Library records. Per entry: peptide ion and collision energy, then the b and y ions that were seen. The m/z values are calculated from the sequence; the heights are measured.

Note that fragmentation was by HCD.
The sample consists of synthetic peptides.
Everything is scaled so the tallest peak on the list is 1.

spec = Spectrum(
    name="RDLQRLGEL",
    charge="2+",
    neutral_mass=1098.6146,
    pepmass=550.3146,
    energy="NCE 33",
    m_z=[132.102, 257.143, 272.135, 318.166, 335.193, 385.219, 391.735, 420.246, 431.250, 484.767, 513.278, 587.351, 715.410, 828.494, 943.521],
    RelativeIntensity=[0.39, 0.05, 0.54, 0.08, 0.42, 0.14, 0.06, 0.11, 0.05, 1.00, 0.20, 0.10, 0.26, 0.82, 0.47],
    ion=["y1", "b4++", "b2", "y3", "b5++", "b3", "b6++", "b7++", "y4", "b8++", "b4", "y5", "y6", "y7", "y8"]
)

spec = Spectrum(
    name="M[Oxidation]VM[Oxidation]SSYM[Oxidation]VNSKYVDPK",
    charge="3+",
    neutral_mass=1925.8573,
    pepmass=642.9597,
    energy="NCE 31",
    m_z=[147.113, 244.166, 247.111, 359.193, 394.146, 458.261, 481.179, 568.211, 621.324, 680.334, 723.850, 731.274, 749.419, 767.366, 836.451, 840.884, 842.357, 878.309, 890.418, 950.494, 977.378],
    RelativeIntensity=[0.13, 1.00, 0.11, 0.01, 0.06, 0.01, 0.01, 0.01, 0.03, 0.01, 0.01, 0.02, 0.01, 0.02, 0.01, 0.03, 0.01, 0.01, 0.01, 0.02, 0.01],
    ion=["y1", "y2", "b2", "y3", "b3", "y4", "b4", "b5", "y5", "y11++", "y12++", "b6", "y6", "y13++", "y7", "y14++", "b14++", "b7", "y15++", "y8", "b8"]
)

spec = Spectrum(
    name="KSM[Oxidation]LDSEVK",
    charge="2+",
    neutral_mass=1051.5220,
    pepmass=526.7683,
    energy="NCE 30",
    m_z=[147.113, 216.134, 246.181, 363.170, 375.224, 462.256, 476.254, 577.283, 591.281, 678.313, 690.367, 807.355, 837.402, 906.424, 924.434],
    RelativeIntensity=[0.93, 0.10, 1.00, 0.08, 0.03, 0.46, 0.04, 0.17, 0.27, 0.08, 0.22, 0.85, 0.18, 0.40, 0.76],
    ion=["y1", "b2", "y2", "b3", "y3", "y4", "b4", "y5", "b5", "b6", "y6", "b7", "y7", "b8", "y8"]
)

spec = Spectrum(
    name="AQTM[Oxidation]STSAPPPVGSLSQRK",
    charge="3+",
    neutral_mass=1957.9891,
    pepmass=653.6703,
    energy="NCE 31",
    m_z=[147.113, 200.103, 301.151, 388.225, 486.285, 518.305, 534.812, 583.338, 618.857, 662.373, 712.896, 718.421, 756.412, 775.442, 794.335, 829.930, 874.510, 880.454, 971.563, 1068.616, 1165.669],
    RelativeIntensity=[0.04, 0.18, 0.09, 0.02, 0.08, 0.04, 0.28, 1.00, 0.09, 0.08, 0.10, 0.03, 0.26, 0.14, 0.06, 0.04, 0.05, 0.15, 0.23, 0.19, 0.18],
    ion=["y1", "b2", "b3", "y7++", "y9++", "y4", "y10++", "y11++", "y12++", "y13++", "y14++", "y6", "y15++", "y7", "b8", "y16++", "y8", "y17++", "y9", "y10", "y11"]
)

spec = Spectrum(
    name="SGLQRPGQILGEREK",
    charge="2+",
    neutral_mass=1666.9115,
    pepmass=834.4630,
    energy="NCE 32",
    m_z=[147.113, 258.145, 386.203, 432.257, 542.305, 696.889, 705.894, 731.405, 761.410, 762.436, 937.521, 1050.605, 1126.621, 1236.670],
    RelativeIntensity=[0.43, 0.28, 0.17, 0.15, 0.50, 0.48, 0.42, 0.12, 0.30, 0.15, 0.10, 0.11, 1.00, 0.35],
    ion=["y1", "b3", "b4", "y3", "b5", "b13++", "y12++", "y6", "b14++", "y13++", "b9", "b10", "y10", "b12"]
)

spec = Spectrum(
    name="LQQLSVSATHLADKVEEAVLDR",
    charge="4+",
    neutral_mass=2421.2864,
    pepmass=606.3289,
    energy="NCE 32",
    m_z=[175.119, 242.150, 290.146, 370.208, 403.230, 465.748, 498.935, 502.298, 529.796, 532.618, 556.297, 573.336, 585.307, 587.309, 617.327, 618.330, 622.828, 647.341, 679.370, 685.036, 702.378, 727.722, 747.899, 798.423, 831.421, 833.942, 877.458, 926.992, 930.489, 970.508, 1027.050, 1058.584, 1173.611, 1244.648],
    RelativeIntensity=[0.32, 1.00, 0.06, 0.23, 0.17, 0.05, 0.06, 0.21, 0.12, 0.05, 0.05, 0.33, 0.43, 0.13, 0.04, 0.22, 0.14, 0.55, 0.27, 0.25, 0.32, 0.04, 0.32, 0.28, 0.60, 0.18, 0.96, 0.33, 0.26, 0.77, 0.12, 0.05, 0.15, 0.06],
    ion=["y1", "b2", "y2", "b3", "y3", "y8++", "y13+++", "y4", "y9++", "y14+++", "y15+++", "y5", "y16+++", "y10++", "b17+++", "y17+++", "y11++", "y18+++", "y12++", "y19+++", "y6", "y20+++", "y13++", "y14++", "y7", "y15++", "y16++", "y17++", "y8", "y18++", "y19++", "y9", "y10", "y11"]
)

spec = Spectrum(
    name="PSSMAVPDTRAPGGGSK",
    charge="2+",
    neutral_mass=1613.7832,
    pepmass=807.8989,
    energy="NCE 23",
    m_z=[147.113, 272.124, 403.165, 474.202, 502.262, 571.302, 573.270, 715.856, 785.350, 830.448, 1042.528, 1113.536, 1141.596, 1212.633],
    RelativeIntensity=[0.02, 0.03, 0.03, 0.27, 0.04, 0.02, 0.70, 0.08, 0.17, 0.27, 1.00, 0.04, 0.07, 0.07],
    ion=["y1", "b3", "b4", "b5", "y6", "y12++", "b6", "y15++", "b8", "y9", "y11", "b11", "y12", "y13"]
)